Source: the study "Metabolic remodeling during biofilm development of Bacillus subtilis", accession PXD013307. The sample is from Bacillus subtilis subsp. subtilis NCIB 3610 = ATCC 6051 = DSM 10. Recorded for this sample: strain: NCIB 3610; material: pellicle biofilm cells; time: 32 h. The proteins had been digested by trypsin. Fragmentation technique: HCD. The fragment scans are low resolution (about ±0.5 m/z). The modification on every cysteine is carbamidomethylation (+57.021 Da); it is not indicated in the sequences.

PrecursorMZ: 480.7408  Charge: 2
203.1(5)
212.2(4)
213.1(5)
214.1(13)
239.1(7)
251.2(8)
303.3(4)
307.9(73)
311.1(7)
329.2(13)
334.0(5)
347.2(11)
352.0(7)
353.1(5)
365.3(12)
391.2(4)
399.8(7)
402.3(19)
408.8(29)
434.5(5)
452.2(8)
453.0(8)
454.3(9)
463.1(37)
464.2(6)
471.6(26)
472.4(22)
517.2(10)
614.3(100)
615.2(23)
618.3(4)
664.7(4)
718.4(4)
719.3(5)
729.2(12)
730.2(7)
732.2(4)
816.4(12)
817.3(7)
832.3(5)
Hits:
1. GSSDPDVKR (99%)
Mods: none
Mass error: -0.2 ppm
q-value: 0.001
Protein match: Sirohydrochlorin ferrochelatase (sirB, O34632)
Species: Bacillus subtilis
Order taken from the database: K8-R9
Peak identities: 214.1 -> b3-H2O+ | 303.3 -> y2+ | 307.9 -> y5++ | 329.2 -> b4-H2O+ | 347.2 -> b4+ | 365.3 -> y6++ | 402.3 -> y3+ | 408.8 -> y7++ | 452.2 -> y8++ | 471.6 -> precursor-H2O++ | 517.2 -> y4+ | 614.3 -> y5+ | 615.2 -> y5+ M+1 | 729.2 -> y6+ | 730.2 -> y6+ M+1 | 816.4 -> y7+ | 817.3 -> y7+ M+1